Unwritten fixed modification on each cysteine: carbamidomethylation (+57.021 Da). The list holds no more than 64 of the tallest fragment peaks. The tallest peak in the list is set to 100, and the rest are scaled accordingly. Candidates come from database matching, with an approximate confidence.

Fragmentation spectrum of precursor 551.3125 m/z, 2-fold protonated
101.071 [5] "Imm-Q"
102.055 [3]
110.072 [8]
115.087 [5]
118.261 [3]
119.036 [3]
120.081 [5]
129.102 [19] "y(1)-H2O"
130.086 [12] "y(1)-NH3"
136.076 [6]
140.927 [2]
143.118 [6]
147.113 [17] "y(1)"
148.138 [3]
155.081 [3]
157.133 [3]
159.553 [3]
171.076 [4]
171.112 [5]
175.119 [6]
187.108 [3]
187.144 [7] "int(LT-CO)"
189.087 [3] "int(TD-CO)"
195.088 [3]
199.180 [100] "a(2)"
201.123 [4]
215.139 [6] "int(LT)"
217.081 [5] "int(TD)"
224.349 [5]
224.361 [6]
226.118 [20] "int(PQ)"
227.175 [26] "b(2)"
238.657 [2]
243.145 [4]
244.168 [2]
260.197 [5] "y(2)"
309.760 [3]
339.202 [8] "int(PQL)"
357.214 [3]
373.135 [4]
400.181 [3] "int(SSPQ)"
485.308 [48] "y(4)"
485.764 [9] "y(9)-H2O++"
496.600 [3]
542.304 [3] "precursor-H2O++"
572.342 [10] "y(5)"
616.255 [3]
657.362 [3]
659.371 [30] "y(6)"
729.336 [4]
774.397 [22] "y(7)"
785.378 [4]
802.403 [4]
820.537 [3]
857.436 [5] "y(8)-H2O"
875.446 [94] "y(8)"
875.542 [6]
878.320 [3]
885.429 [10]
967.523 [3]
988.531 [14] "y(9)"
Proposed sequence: ILTDSSPQLK
Est. probability: 99%
Elemental formula: C48H84N12O17; Calculated mass: 1100.6077 Da; Error: +2.5 ppm; Bond coverage: 8 of 9; Observed mass: 1100.610 Da

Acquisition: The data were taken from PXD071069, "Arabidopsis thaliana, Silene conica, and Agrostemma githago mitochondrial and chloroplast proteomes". Recorded for this sample: organism: Arabidopsis thaliana; strain: Col-0; material: purified chloroplasts from rosette leaves; time: about 9 weeks after sowing; medium: potting mix, short day (10 h light); extract: PreOmics iST lysis, S-trap tryptic digest. The protease used was trypsin. Tandem mass spectra were obtained on Q Exactive HF by means of HCD fragmentation.